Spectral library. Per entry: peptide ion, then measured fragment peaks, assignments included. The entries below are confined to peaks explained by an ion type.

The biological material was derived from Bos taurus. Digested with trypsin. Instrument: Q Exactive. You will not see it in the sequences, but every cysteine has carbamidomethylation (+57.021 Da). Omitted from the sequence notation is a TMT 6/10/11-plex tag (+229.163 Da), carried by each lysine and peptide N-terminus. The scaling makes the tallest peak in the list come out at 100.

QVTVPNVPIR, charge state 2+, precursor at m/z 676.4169
[101.071:4][imm Q] [112.086:5][imm R-NH3] [158.092:6][y1-NH3] [175.119:50][y1] [230.170:100][tag ion]
[271.176:6][y2-NH3] [311.171:13][int VPN] [330.234:22][a1] [358.229:48][b1] [368.229:43][y3-NH3]
[385.256:16][y3] [429.301:8][a2] [457.296:21][b2] [467.297:3][y4-NH3] [484.319:3][y4]
[540.333:5][b3-H2O] [558.344:29][b3] [581.337:4][y5-NH3] [629.417:6][a4] [639.401:8][b4-H2O]
[657.413:44][b4] [667.416:4][p-H2O^2+] [667.904:9][p-NH3^2+] [678.392:7][y6-NH3] [695.420:28][y6]
[794.488:7][y7] [868.512:16][b6] [895.537:22][y8] [939.581:3][a7] [967.577:12][b7]
[994.606:24][y9]
Match probability: 0.99

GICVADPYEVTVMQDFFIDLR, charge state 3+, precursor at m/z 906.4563
[101.071:6][imm Q] [102.055:6][imm E] [104.053:6][imm M] [112.086:2][imm R-NH3] [120.081:16][imm F]
[133.043:3][imm C(cam)] [136.076:20][imm Y] [158.092:5][y1-NH3] [173.128:9][int VT-CO] [175.119:21][y1]
[183.112:7][int VT-H2O] [185.092:5][int DP-CO] [201.123:15][int VT] [211.108:4][int EV-H2O] [213.087:3][int DP]
[229.118:3][int EV] [230.170:12][tag ion] [233.128:29][int PY-CO] [244.092:5][int QD] [260.107:4][int CV]
[261.123:18][int PY] [263.103:3][int DF] [271.175:5][y2-NH3] [286.141:3][int VAD] [287.191:3][b1]
[288.203:71][y2] [293.113:6][int YE] [295.144:3][int FF] [332.161:2][int TVM] [372.280:4][a2]
[375.131:6][int MQD] [376.149:2][int DPY] [390.165:31][int PYE] [400.274:8][b2] [403.230:9][y3]
[410.171:2][int DFF] [505.191:2][int DPYE] [516.316:4][y4] [560.307:18][b3] [631.383:5][a4]
[659.374:14][b4] [663.379:6][y5] [730.412:18][b5] [810.450:15][y6] [845.438:100][b6]
[925.477:10][y7] [942.489:3][b7] [1036.510:3][y8-NH3] [1053.538:13][y8] [1077.559:4][a8]
[1105.557:11][b8] [1184.576:24][y9] [1234.596:11][b9] [1283.649:8][y10] [1333.654:3][b10]
[1384.693:11][y11]
Match probability: 0.99

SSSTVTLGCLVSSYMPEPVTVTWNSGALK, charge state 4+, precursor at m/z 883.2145
[104.052:8][imm M] [133.043:37][imm C(cam)] [136.075:58][imm Y] [159.091:41][imm W] [169.133:37][int PV-CO]
[173.128:9][int TV-CO] [183.113:7][int TV-H2O] [185.164:9][int LV-CO] [187.107:6][int VS] [187.144:8][int TL-CO]
[197.128:32][int PV] [199.107:21][int PE-CO] [201.123:10][int TV] [202.082:6][int NS] [213.160:7][int LV]
[215.139:10][int TL] [218.059:17][int GC] [223.108:8][int SY-CO] [227.102:65][int PE] [230.170:26][tag ion]
[246.127:10][int CL-CO] [251.102:8][int SY] [260.139:8][int TW-CO] [274.120:8][int CL] [280.165:48][int PVT-H2O]
[288.134:9][int TW] [298.176:35][int PVT] [320.124:23][int SSY-H2O] [324.155:20][int PEP] [331.143:19][int LGC]
[338.134:18][int SSY] [358.142:14][int MPE] [376.275:100][y1] [397.241:11][int PVTV] [423.223:33][int PEPV]
[489.359:60][y2] [491.267:7][b3] [498.292:12][int PVTVT] [524.271:9][int PEPVT] [560.396:26][y3]
[592.312:27][b4] [617.417:63][y4] [623.339:9][int PEPVTV] [663.387:7][a5] [673.374:6][b5-H2O]
[691.381:70][b5] [704.449:63][y5] [751.431:17][y12^2+] [774.418:32][b6-H2O] [792.428:75][b6]
[801.467:11][y6-NH3] [818.493:62][y6] [864.479:19][y14^2+] [887.503:12][b7-H2O] [905.513:36][b7]
[930.004:9][y15^2+] [962.533:43][b8] [987.548:6][y7-NH3] [1004.572:37][y7] [1088.594:11][y8-NH3]
[1094.570:8][a9] [1105.619:52][y8] [1122.565:45][b9] [1204.686:14][y9] [1235.648:21][b10]
[1305.736:18][y10] [1334.713:13][b11] [1490.777:6][b13-H2O] [1501.853:14][y12] [1727.953:6][y14]
Match probability: 0.99

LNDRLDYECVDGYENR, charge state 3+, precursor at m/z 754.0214
[102.055:17][imm E] [112.087:21][imm R-NH3] [133.043:24][imm C(cam)] [136.075:99][imm Y] [158.092:18][y1-NH3]
[175.118:51][y1] [193.097:6][int GY-CO] [221.092:4][int GY] [230.170:75][tag ion] [232.111:7][int CV-CO]
[244.092:5][int EN] [260.106:5][int CV] [272.135:27][y2-NH3] [289.161:66][y2] [293.113:6][int YE]
[315.260:7][a1] [343.254:13][b1] [364.716:16][b4^2+] [375.134:4][int CVD] [385.217:5][int DRL]
[418.204:4][y3] [457.297:8][b2] [478.771:100][b6^2+] [560.303:6][b7^2+] [572.323:26][b3]
[581.268:4][y4] [621.261:7][y5-NH3] [624.822:18][b8^2+] [638.288:96][y5] [704.840:17][b9^2+]
[711.398:13][b4-NH3] [748.017:7][p-H2O^3+] [748.343:20][p-NH3^3+] [811.887:53][b11^2+] [840.395:18][b12^2+]
[844.867:12][y13^2+] [852.386:11][y7] [921.925:10][b13^2+] [939.508:25][b6-NH3] [956.535:4][b6]
[959.395:4][y15^2+] [986.448:14][b14^2+] [1012.412:17][y8] [1102.559:4][b7-NH3] [1103.565:4][b7-NH3 M+1]
[1231.607:6][b8-NH3] [1304.514:25][y10]
Match probability: 0.99

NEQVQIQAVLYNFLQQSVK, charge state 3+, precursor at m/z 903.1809
[101.071:22][imm Q] [120.081:58][imm F] [136.076:99][imm Y] [230.170:66][tag ion] [313.187:10][int IQA]
[376.276:100][y1] [475.343:31][y2] [562.378:49][y3] [601.310:28][b3] [673.406:9][y4-NH3]
[690.436:35][y4] [700.385:31][b4] [801.466:12][y5-NH3] [818.493:23][y5] [828.440:66][b5]
[931.568:13][y6] [941.530:33][b6] [1069.579:14][b7] [1078.630:11][y7] [1140.624:19][b8]
[1192.679:14][y8] [1239.700:19][b9] [1352.754:11][b10] [1355.732:8][y9]
Match probability: 0.99